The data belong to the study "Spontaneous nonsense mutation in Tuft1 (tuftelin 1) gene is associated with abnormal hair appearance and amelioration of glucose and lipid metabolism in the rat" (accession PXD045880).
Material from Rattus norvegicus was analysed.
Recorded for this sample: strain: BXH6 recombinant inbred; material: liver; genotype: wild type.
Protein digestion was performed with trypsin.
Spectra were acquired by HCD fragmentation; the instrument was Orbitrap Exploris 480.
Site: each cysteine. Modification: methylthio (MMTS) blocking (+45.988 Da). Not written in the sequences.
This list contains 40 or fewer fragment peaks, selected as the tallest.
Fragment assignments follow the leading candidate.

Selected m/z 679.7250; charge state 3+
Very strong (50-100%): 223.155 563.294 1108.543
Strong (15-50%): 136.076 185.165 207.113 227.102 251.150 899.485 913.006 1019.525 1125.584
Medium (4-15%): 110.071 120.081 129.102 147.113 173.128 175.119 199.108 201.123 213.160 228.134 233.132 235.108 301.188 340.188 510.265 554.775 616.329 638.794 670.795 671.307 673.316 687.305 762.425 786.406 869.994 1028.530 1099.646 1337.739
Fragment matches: 110.071 -> imm(H), 129.102 -> y1-H2O, 147.113 -> y1, 185.165 -> a2, 213.160 -> b2, 762.425 -> y14(2+), 913.006 -> y17(2+), 1337.739 -> y12
ID: VISTLSVGVDHLALDEIKK, possible
Observed mass: 2036.153 Da